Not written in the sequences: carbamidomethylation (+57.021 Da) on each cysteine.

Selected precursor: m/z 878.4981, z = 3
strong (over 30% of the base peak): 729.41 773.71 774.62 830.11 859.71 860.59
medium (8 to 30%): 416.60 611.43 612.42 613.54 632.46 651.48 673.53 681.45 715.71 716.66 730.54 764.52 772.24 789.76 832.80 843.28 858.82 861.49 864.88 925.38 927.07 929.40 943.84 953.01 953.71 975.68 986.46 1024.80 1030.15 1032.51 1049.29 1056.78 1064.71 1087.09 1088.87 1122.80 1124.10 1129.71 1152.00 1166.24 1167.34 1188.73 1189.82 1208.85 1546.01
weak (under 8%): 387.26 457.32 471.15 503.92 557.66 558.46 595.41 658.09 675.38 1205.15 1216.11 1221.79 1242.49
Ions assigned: 975.68 y11+; 943.84 y19++; 1546.01 b15+; 830.11 b16++ +L; 858.82 b17++ +G; 764.52 b15-H2O++; 729.41 y8-NH3+ or y15-H2O++; 773.71 b15++ or y16++
Interpretation: LRGPGPGLLLLAVQCLGTAVPSTGASK
Match confidence: 60%

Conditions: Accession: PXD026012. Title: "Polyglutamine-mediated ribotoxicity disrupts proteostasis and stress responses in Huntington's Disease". Species listed for the study: Homo sapiens and Mus musculus. Sample conditions: method: CID, ion trap MS/MS peak list (MaxQuant). Protease for the digest: trypsin. MS2 resolution: low (0.5 m/z tolerance).